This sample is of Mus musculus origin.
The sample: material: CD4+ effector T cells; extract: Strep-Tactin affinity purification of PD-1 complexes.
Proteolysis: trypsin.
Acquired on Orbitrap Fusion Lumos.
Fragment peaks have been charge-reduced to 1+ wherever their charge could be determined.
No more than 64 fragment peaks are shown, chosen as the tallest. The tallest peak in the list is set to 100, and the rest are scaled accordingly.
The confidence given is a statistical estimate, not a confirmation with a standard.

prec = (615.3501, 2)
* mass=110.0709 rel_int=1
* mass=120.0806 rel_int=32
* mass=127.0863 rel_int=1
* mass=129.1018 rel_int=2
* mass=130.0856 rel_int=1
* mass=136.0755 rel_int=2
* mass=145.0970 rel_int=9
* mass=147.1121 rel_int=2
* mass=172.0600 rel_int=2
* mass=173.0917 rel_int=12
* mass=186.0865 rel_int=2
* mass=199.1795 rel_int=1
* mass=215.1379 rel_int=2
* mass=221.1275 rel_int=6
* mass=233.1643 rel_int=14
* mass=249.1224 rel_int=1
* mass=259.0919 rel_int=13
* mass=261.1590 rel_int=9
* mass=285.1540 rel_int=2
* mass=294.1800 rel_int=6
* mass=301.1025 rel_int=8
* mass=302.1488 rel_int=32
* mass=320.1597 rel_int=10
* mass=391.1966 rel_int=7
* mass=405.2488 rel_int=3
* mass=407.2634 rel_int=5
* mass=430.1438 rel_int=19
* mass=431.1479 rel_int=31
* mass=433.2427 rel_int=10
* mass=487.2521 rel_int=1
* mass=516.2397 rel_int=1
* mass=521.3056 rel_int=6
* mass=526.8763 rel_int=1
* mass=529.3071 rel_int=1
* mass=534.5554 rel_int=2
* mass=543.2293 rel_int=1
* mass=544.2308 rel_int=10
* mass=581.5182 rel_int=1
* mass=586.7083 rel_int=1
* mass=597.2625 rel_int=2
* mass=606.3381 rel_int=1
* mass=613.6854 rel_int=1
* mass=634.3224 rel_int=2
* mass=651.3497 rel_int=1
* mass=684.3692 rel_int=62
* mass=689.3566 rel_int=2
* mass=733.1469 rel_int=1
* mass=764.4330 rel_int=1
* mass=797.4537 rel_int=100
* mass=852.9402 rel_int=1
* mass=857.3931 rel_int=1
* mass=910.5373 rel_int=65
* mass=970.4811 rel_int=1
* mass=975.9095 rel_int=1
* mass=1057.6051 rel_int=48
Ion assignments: 120.0806 -> F immonium; 129.1018 -> y1-H2O+; 130.0856 -> y1-NH3+; 136.0755 -> Y immonium; 145.0970 -> a2+; 147.1121 -> y1+; 173.0917 -> b2+; 221.1275 -> internal TF-CO; 233.1643 -> internal FL-CO; 249.1224 -> internal TF; 261.1590 -> internal FL; 294.1800 -> y2+; 302.1488 -> b3-H2O+; 320.1597 -> b3+; 391.1966 -> internal IYN; 405.2488 -> a4+; 407.2634 -> y3+; 433.2427 -> b4+; 521.3056 -> y4+; 529.3071 -> y8++; 606.3381 -> p-H2O++; 684.3692 -> y5+; 797.4537 -> y6+; 910.5373 -> y7+; 1057.6051 -> y8+
Proposed peptides:
1) ATFLIYNLFK - 0.99
Modified residues: none
Elemental formula: C62H92N12O14
Explained intensity: 79%
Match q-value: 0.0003
Source protein: Signal transducer and activator of transcription 4 (Stat4, P42228)
Observed mass: 1228.686 Da